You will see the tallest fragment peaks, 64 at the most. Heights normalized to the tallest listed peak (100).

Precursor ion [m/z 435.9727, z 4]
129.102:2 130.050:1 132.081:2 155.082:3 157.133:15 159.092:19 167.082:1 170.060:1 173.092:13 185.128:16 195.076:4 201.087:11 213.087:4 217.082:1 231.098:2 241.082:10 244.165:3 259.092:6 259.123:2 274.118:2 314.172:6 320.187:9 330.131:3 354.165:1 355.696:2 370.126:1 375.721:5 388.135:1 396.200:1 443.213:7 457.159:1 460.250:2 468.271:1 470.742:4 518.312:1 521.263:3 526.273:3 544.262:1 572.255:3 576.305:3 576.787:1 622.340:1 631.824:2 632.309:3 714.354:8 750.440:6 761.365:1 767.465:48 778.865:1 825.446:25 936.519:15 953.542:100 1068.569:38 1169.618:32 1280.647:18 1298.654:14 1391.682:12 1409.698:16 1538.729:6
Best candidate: LAEEETDWPNRRPK (prob. 99%)
Formula: C75H117N23O25
Theoretical neutral mass: 1739.8591 Da
Precursor mass error: +1.5 ppm
Share of listed intensity explained: 83%
Source protein: ATP-dependent 6-phosphofructokinase (SMACR_01314, A0A8S8ZWE2)
Location: 788-801
Taxon: Sordaria macrospora
What each peak is:
y7: 953.54
y6: 767.47
y8: 1068.57
y9: 1169.62
imm(W): 159.09
y10-H2O: 1280.65
b2: 185.13
y11-H2O: 1409.70
y7-NH3: 936.52
a2: 157.13
y10: 1298.65
internal-AE-CO: 173.09
internal-AE: 201.09
internal-EE-H2O: 241.08
y11²⁺: 714.35
b4: 443.21
internal-EE: 259.09
y6-NH3: 750.44
y12-H2O: 1538.73
b3: 314.17
y6-NH3²⁺: 375.72
internal-ET-H2O: 213.09
y8-NH3²⁺: 526.27
internal-AEE: 330.13
y2: 244.17
y9-H2O²⁺: 576.31
b5: 572.26
internal-ET: 231.10
y1-H2O: 129.10
internal-EEE-H2O: 370.13
internal-EEE: 388.14
internal-TD: 217.08
a5: 544.26

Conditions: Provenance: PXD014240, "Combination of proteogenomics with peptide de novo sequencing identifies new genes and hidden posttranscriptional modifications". Organism of origin: Sordaria macrospora. Conditions of this sample: strain: R19027 (wild type); genotype: wild type; genome: PRJNA391581; material: mycelium; time: 7 days; medium: BMM liquid medium; method: trypsin digestion, pH 8. enzyme=trypsin.